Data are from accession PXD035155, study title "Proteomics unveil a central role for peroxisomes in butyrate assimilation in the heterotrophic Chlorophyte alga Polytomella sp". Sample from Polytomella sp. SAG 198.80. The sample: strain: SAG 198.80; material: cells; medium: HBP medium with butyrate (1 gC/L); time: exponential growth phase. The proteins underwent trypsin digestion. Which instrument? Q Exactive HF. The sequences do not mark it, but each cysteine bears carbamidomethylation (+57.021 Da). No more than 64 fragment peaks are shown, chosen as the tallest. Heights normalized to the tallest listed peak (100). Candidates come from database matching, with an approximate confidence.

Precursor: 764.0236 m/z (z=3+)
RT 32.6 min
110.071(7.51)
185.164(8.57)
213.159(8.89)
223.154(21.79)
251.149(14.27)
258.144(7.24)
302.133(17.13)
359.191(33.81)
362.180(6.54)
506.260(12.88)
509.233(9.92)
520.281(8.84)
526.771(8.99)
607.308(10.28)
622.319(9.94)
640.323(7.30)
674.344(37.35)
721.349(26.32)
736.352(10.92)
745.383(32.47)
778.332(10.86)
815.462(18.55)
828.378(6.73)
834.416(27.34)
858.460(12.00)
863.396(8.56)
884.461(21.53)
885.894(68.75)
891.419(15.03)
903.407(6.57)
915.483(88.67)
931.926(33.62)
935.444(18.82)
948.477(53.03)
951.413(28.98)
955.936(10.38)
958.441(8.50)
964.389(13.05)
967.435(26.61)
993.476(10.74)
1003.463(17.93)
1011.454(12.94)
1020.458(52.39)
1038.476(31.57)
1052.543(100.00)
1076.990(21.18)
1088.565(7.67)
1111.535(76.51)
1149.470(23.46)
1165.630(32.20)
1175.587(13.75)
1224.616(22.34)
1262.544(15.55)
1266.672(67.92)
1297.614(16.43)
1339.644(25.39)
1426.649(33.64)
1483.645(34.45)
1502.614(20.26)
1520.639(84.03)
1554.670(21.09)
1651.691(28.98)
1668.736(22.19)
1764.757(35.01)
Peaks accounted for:
110.07	immonium H
223.15	a2
251.15	b2
258.14	y2-H2O
362.18	b3-H2O
509.23	b4
520.28	y4
622.32	b5
736.35	b6
828.38	b14++
885.89	b15++
891.42	y15++
951.41	b16++
955.94	y16++
993.48	b9
1011.45	y17-H2O++
1020.46	y17++
1076.99	y18++
1297.61	y10
1426.65	y11
1483.65	y12
1554.67	y13
1651.69	y14-NH3
1668.74	y14
Candidate: HIEEINAGETERFEDMLEK (confidence 99%)
Modifications: none; Monoisotopic mass: 2289.0583 Da; Mass error: -4.1 ppm; Cleavages seen: 12 of 18; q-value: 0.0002; Source protein: RNA helicase (PPAR00522_LOCUS22734, A0A7S0YU80); Location: 423-441; Neutral mass: 2289.049 Da